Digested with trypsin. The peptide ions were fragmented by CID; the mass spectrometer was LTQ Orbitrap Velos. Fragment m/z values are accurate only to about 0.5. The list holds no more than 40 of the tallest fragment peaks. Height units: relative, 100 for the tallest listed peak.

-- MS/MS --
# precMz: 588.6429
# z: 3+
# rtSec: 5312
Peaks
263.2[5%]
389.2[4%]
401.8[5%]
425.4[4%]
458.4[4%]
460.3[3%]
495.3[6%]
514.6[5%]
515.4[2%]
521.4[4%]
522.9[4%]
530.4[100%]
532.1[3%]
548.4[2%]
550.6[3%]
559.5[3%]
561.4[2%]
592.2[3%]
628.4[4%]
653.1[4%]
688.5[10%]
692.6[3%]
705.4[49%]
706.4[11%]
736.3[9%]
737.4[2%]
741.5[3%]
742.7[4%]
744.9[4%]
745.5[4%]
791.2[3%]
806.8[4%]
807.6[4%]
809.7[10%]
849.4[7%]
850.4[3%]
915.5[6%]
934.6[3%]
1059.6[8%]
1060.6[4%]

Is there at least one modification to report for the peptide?
Yes, record oxidation on M10.

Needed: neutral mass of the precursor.
Using (m/z − 1.00728) × 3, the mass is 1762.907 Da.

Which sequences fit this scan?
- HIDEPLPILM[Oxidation]EAIEK, 99%

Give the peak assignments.
y3 (389.2), b7++ (401.8), y7++ (425.4), b8++ (458.4), y4 (460.3), b4 (495.3), y9++ (530.4), b5 (592.2), b12++ (688.5), b6 (705.4), b6 isotope (706.4), y6 (736.3), y6 isotope (737.4), b13++ (744.9), b14++ (809.7), y7 (849.4), y7 isotope (850.4), b8 (915.5), y9 (1059.6), y9 isotope (1060.6)

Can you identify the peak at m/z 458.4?
The ion observed at m/z 458.4 is b8++. It represents the first 8 residues (HIDEPLPI), charge 2+.

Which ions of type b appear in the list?
b4, b5, b6, b7, b8, b12, b13 and b14.